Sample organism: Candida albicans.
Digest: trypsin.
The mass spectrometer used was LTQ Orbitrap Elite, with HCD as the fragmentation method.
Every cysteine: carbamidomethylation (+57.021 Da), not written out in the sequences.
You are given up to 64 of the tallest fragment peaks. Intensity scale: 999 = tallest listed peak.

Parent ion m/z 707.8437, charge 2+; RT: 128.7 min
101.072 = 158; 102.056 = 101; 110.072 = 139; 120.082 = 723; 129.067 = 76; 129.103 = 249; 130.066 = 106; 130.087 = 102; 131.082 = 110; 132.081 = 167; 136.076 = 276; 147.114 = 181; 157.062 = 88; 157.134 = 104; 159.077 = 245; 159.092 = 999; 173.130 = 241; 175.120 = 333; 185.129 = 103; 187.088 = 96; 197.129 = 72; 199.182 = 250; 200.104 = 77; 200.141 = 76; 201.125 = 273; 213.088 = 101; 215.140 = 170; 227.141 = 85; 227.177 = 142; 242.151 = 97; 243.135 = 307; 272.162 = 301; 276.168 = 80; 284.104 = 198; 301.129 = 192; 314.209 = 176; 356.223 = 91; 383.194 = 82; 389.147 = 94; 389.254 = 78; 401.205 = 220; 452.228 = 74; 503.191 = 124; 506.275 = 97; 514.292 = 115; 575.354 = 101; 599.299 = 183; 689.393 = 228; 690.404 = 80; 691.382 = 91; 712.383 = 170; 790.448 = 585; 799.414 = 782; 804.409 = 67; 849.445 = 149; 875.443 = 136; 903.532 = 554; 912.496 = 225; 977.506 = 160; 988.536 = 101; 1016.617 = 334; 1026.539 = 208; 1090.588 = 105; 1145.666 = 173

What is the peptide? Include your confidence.
SDWNISLFNYR
ID confidence: almost certain

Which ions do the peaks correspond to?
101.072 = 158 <n/a>; 102.056 = 101 <n/a>; 110.072 = 139 <n/a>; 120.082 = 723 <immonium F>; 129.067 = 76 <n/a>; 129.103 = 249 <n/a>; 130.066 = 106 <n/a>; 130.087 = 102 <n/a>; 131.082 = 110 <n/a>; 132.081 = 167 <n/a>; 136.076 = 276 <immonium Y>; 147.114 = 181 <n/a>; 157.062 = 88 <n/a>; 157.134 = 104 <n/a>; 159.077 = 245 <n/a>; 159.092 = 999 <immonium W>; 173.130 = 241 <n/a>; 175.120 = 333 <y1>; 185.129 = 103 <n/a>; 187.088 = 96 <n/a>; 197.129 = 72 <n/a>; 199.182 = 250 <n/a>; 200.104 = 77 <n/a>; 200.141 = 76 <n/a>; 201.125 = 273 <n/a>; 213.088 = 101 <n/a>; 215.140 = 170 <n/a>; 227.141 = 85 <n/a>; 227.177 = 142 <n/a>; 242.151 = 97 <n/a>; 243.135 = 307 <n/a>; 272.162 = 301 <n/a>; 276.168 = 80 <n/a>; 284.104 = 198 <n/a>; 301.129 = 192 <n/a>; 314.209 = 176 <int. ISL>; 356.223 = 91 <n/a>; 383.194 = 82 <n/a>; 389.147 = 94 <b3>; 389.254 = 78 <n/a>; 401.205 = 220 <n/a>; 452.228 = 74 <y3>; 503.191 = 124 <b4>; 506.275 = 97 <n/a>; 514.292 = 115 <n/a>; 575.354 = 101 <n/a>; 599.299 = 183 <y4>; 689.393 = 228 <n/a>; 690.404 = 80 <n/a>; 691.382 = 91 <n/a>; 712.383 = 170 <y5>; 790.448 = 585 <n/a>; 799.414 = 782 <y6>; 804.409 = 67 <n/a>; 849.445 = 149 <n/a>; 875.443 = 136 <n/a>; 903.532 = 554 <n/a>; 912.496 = 225 <y7>; 977.506 = 160 <n/a>; 988.536 = 101 <n/a>; 1016.617 = 334 <n/a>; 1026.539 = 208 <y8>; 1090.588 = 105 <n/a>; 1145.666 = 173 <n/a>

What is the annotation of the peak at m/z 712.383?
m/z 712.383 corresponds to y5, i.e. the last 5 residues (LFNYR), charge 1+.